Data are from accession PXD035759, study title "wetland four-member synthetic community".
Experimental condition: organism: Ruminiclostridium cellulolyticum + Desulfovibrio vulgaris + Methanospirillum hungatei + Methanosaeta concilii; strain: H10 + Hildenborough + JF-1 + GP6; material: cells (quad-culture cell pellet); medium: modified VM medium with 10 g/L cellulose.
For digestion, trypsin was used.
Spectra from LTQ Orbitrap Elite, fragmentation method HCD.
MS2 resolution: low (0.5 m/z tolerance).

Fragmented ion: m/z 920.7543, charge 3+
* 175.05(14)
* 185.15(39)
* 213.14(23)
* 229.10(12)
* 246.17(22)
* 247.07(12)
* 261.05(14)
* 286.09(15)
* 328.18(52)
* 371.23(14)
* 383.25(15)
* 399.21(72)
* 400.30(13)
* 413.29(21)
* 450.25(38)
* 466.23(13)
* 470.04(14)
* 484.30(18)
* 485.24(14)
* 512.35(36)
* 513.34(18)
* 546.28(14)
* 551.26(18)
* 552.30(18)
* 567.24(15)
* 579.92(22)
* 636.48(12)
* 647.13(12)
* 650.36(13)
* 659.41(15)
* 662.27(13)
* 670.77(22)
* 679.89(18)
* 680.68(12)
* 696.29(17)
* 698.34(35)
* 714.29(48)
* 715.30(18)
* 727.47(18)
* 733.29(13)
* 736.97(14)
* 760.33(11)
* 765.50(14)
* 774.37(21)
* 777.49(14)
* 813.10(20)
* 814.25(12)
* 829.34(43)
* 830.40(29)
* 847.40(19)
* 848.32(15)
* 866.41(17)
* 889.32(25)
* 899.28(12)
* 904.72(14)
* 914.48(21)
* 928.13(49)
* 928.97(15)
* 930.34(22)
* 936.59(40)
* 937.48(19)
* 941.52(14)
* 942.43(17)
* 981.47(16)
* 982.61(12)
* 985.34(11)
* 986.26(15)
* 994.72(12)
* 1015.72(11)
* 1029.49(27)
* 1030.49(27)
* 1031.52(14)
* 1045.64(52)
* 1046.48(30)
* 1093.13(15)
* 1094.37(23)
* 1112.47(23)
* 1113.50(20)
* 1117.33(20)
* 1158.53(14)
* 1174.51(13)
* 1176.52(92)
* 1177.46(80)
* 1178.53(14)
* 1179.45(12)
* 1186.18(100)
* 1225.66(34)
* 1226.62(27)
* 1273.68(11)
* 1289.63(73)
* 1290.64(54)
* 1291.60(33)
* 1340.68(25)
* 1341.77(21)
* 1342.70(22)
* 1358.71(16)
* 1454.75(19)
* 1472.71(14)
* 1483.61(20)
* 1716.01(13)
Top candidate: IVDAIFDDPNGNSIIMDTDYTGM(+15.99)AR
Probability correct: 99%
Other possibilities: none in contention
PTMs: oxidation on M23 | Formula: C117H182N30O43S2 | Calculated mass: 2759.2418 Da | Share of listed intensity explained: 42% | Backbone bonds with an ion: 18 of 24 | Protein's organism: Ruminiclostridium cellulolyticum | Neutral mass: 2759.241 Da
Fragment annotation: 175.05 -> y1 | 246.17 -> y2 | 450.25 -> y4 | 551.26 -> y5 | 714.29 -> y6 | 829.34 -> y7 | 930.34 -> y8 | 1176.52 -> y10 | 1289.63 -> y11 | 936.59 -> y17++ | 213.14 -> b2 | 328.18 -> b3 | 399.21 -> b4 | 512.35 -> b5 | 659.41 -> b6 | 774.37 -> b7 | 636.48 -> b12++ | 1358.71 -> b13 | 679.89 -> b13++ | 229.10 -> y2-NH3 | 696.29 -> y6-H2O | 727.47 -> b14-H2O++ | 185.15 -> a2 | 371.23 -> a4 | 484.30 -> a5 | 400.30 -> b4 iso1 | 715.30 -> y6 iso1 | 830.40 -> y7 iso1 | 1177.46 -> y10 iso1 | 1290.64 -> y11 iso1